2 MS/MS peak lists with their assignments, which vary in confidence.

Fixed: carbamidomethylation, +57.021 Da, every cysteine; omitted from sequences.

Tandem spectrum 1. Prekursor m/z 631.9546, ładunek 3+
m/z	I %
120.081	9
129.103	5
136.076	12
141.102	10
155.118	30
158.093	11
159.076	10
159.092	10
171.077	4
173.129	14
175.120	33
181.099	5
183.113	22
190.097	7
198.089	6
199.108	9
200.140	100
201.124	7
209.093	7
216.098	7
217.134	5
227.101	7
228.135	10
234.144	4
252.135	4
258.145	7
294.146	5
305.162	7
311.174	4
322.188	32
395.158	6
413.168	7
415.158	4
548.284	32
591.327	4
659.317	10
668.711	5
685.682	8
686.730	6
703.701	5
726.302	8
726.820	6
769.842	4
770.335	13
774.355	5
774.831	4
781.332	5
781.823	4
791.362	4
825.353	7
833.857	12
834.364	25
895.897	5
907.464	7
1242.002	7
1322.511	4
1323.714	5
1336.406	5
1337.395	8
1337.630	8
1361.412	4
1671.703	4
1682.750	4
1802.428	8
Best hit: unassigned

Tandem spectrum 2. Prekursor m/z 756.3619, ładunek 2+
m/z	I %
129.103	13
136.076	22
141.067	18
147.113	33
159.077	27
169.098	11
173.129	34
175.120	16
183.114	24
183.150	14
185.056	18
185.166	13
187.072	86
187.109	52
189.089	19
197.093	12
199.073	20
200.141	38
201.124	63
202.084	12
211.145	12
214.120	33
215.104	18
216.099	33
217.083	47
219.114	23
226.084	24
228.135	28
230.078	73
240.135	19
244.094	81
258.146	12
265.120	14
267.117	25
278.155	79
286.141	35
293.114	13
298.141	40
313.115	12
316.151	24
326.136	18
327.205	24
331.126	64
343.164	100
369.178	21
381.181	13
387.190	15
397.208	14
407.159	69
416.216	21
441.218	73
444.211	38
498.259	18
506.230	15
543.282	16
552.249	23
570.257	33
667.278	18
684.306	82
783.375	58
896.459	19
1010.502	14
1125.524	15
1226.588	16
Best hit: no peptide assigned

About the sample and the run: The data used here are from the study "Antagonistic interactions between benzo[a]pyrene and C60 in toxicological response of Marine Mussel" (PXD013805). Species: Mytilus galloprovincialis. Marine mussels were exposed for 3 days to benzo[a]pyrene, fullerene (nC60) or mixtures of benzo[a]pyrene with 1 mg/L nC60, against a DMSO vehicle control, to study the interaction of the two contaminants. Label-free shotgun proteomics of digestive gland tissue (3 pooled mussels per replicate) was used alongside DNA damage biomarkers and chemical uptake measurements. The sample: material: digestive gland. Proteolysis: trypsin. Instrument used: LTQ Orbitrap Velos.